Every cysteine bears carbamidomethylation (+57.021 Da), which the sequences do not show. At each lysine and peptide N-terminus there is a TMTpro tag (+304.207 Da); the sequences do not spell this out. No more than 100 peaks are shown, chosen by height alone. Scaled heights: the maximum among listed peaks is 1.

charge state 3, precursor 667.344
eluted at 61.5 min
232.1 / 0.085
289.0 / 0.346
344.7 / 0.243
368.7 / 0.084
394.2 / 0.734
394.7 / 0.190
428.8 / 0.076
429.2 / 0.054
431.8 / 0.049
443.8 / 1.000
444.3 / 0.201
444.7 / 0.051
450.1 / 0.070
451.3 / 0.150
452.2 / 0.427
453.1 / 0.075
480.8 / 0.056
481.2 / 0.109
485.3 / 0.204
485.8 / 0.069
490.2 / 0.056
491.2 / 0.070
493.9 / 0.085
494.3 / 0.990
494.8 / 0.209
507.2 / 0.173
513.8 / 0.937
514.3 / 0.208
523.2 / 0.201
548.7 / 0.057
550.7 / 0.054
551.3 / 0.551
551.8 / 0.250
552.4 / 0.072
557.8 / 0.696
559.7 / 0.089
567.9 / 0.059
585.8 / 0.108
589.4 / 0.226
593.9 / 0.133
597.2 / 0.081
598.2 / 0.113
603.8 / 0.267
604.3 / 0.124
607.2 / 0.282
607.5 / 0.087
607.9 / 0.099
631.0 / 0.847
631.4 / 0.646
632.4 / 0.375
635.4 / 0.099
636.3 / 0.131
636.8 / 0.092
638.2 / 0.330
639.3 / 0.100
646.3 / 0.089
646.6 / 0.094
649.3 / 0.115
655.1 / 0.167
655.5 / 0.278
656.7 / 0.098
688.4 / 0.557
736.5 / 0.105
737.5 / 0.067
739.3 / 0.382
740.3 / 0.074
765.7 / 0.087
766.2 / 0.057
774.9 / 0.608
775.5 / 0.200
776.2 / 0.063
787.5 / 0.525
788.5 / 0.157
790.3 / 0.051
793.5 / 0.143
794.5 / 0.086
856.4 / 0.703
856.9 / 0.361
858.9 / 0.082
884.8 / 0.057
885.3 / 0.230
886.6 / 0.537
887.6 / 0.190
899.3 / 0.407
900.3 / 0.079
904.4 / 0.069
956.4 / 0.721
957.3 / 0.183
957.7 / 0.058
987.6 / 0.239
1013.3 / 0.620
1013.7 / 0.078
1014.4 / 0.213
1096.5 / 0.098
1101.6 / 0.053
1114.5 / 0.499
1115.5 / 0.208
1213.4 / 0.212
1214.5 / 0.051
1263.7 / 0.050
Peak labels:
- 232.1: y2 +GR
- 289.0: y3 +G
- 452.2: y4 +Y
- 523.2: y5 +A
- 638.2: y6 +D
- 739.3: y7 +T
- 899.3: y8 +C
- 450.1: y8^2
- 956.4: y9 +G
- 1013.3: y10 +G
- 507.2: y10^2
- 1114.5: y11 +T
- 557.8: y11^2
- 1213.4: y12 +V
- 607.2: y12^2
- 589.4: b3 +VAN
- 688.4: b4 +V
- 787.5: b5 +V
- 886.6: b6 +V
- 987.6: b7 +T
- 1101.6: b9 +GG
- 551.3: b9^2
- 631.4: b10^2 +C
- 774.9: b13^2 +TDA
- 856.4: b14^2 +Y
- 1096.5: y11-18
- 548.7: y11-18^2
- 513.8: b8-18^2
- 904.4: b16-18^2
- 453.1: y4+i
- 639.3: y6+i
- 740.3: y7+i
- 788.5: b5+i
- 887.6: b6+i
- 900.3: y8+i
- 957.3: y9+i
- 1115.5: y11+i
- 1214.5: y12+i
Assignment: VANVVVTGGCTDAYGGR
Posterior probability: 99%
Next best: -
Modifications: only the fixed ones; Explained intensity: 53%; Cleavages seen: 13 of 16; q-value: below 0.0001; Protein's organism: Streptomyces formicae

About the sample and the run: The analysed material came from Streptomyces formicae. Experimental condition: material: whole-cell biomass; medium: SFM agar; time: 5 days growth. Proteins were cut into peptides with trypsin. Spectra were acquired by CID fragmentation; the instrument was Orbitrap Eclipse. Fragments were measured at unit resolution, so match them within 0.5 m/z.